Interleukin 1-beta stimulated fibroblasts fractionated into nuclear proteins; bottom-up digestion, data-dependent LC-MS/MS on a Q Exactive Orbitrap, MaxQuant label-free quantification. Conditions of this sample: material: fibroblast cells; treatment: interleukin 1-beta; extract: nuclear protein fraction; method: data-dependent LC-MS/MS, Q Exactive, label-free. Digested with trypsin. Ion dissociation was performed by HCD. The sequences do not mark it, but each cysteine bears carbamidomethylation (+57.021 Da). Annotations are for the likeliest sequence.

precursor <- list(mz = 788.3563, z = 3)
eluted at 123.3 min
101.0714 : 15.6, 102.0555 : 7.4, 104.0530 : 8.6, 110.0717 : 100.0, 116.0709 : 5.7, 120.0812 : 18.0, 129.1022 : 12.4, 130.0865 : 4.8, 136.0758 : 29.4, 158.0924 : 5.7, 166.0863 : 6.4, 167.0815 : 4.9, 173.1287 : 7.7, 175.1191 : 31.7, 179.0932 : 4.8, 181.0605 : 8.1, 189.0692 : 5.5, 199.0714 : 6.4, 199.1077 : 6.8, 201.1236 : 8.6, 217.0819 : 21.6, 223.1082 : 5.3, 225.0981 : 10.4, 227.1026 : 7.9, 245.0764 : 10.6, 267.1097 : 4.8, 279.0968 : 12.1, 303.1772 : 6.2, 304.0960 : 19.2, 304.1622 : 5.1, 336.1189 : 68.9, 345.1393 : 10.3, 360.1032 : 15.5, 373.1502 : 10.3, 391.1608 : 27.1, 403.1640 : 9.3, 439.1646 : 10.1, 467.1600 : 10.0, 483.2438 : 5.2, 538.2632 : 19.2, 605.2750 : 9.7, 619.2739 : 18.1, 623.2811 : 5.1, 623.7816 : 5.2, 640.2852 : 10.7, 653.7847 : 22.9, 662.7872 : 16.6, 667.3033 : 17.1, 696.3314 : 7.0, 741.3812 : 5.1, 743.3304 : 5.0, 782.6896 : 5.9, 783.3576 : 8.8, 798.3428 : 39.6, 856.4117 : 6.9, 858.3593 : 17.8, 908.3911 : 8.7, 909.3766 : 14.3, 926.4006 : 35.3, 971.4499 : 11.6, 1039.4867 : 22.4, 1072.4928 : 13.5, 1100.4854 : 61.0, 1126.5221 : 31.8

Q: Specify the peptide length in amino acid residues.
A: A total of 19 residues.

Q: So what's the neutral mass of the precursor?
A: It is 2362.047 Da, since (m/z − 1.00728) × 3 gives that value.

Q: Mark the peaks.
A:
| m/z | ion |
|---|---|
| 175.1191 | y1 +R |
| 304.1622 | y2 +E |
| 538.2632 | y4 +AY |
| 667.3033 | y5 +E |
| 798.3428 | y6 +M |
| 926.4006 | y7 +Q |
| 1039.4867 | y8 +L |
| 1126.5221 | y9 +S |
| 245.0764 | b2 +DE |
| 360.1032 | b3 +D |
| 743.3304 | b6 +VQR |
| 858.3593 | b7 +D |
| 971.4499 | b8 +L |
| 1100.4854 | b9 +E |
| 619.2739 | b10++ +H |
| 662.7872 | b11++ +S |
| 783.3576 | b13++ +LQ |
| 158.0924 | y1-NH3 |
| 391.1608 | y6-NH3++ |
| 908.3911 | y7-H2O |
| 909.3766 | y7-NH3 |
| 623.2811 | y10-H2O++ |
| 623.7816 | y10-NH3++ |
| 653.7847 | b11-H2O++ |
| 217.0819 | a2 |
| 1072.4928 | a9 |
| 782.6896 | precursor-NH3+++ |
| 173.1287 | internal SL-CO |
| 201.1236 | internal SL |
| 225.0981 | internal HS |
| 267.1097 | internal EH |
| 101.0714 | imm(Q) |
| 102.0555 | imm(E) |
| 104.0530 | imm(M) |
| 110.0717 | imm(H) |
| 136.0758 | imm(Y) |

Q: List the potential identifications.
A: DEDVQRDLEHSLQMEAYER
Confidence: confident, 99%
Close rivals: n/a

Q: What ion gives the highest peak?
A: Ion imm(H) is the peak at m/z 110.0717: the immonium ion of histidine.

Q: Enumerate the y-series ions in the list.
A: y1, y2, y4, y5, y6, y7, y8 and y9.

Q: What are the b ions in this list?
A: b2, b3, b6, b7, b8, b9, b10, b11 and b13.